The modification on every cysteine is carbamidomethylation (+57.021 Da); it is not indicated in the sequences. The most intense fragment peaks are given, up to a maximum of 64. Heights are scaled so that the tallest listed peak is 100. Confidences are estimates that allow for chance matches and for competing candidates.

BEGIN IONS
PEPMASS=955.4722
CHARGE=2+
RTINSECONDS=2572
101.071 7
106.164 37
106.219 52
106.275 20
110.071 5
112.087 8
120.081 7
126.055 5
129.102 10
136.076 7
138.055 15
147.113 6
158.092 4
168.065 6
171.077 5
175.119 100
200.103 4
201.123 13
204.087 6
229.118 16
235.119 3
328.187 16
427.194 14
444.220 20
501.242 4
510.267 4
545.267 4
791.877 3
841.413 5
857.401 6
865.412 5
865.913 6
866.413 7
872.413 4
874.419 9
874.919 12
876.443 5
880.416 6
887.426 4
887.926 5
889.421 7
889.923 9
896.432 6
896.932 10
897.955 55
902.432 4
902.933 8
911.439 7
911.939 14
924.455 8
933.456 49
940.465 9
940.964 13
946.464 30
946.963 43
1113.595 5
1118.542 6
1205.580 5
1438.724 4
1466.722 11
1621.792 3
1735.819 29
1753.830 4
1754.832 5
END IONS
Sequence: no reliable match
Neutral mass: 1908.930 Da

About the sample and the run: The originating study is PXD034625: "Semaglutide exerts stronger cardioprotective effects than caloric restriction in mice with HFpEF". Species sampled: Mus musculus. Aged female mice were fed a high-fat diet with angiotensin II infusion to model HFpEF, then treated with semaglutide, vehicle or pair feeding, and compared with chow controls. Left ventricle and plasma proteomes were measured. Recorded for this sample: material: blood plasma. The peptides result from digestion with trypsin. MS/MS fragmentation: HCD.